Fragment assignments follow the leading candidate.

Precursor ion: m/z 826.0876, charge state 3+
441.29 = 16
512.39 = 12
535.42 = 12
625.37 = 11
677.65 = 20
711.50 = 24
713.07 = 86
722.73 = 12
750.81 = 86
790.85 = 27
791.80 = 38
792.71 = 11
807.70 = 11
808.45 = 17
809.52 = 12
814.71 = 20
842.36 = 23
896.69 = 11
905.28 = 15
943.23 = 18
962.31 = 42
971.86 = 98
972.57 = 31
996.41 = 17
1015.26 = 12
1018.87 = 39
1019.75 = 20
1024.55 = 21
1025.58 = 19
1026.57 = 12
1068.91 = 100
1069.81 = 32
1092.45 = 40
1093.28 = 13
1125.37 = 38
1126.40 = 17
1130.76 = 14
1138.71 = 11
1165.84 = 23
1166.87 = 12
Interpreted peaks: {"441.29": "y3", "535.42": "b4", "677.65": "y11²⁺", "713.07": "y18³⁺", "750.81": "y19³⁺", "842.36": "y14²⁺", "905.28": "b16²⁺", "943.23": "y16²⁺", "962.31": "b17²⁺", "971.86": "y17²⁺", "1018.87": "b18²⁺", "1068.91": "y18²⁺", "1092.45": "b19²⁺", "1125.37": "y19²⁺", "1165.84": "b20²⁺"}
Sequence: NIIH(+57.02)GSDSLESAEREINIFFK
Probability correct: 0.75
Alternative assignments: NIIHGSD(+57.02)SLESAEREINIFFK, 0.05; other, 0.20
Positional isomers that this scan does not fully resolve.

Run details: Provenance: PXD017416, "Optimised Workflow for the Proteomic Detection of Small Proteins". Sample species: Bacillus subtilis subsp. subtilis str. 168. The sample: strain: 168 trp+; material: cells (intracellular proteins); extract: Lys-C digest; method: LTQ Orbitrap Elite, CID. The data were collected using CID fragmentation. Fragment masses are of low resolution, good to about 0.5 m/z.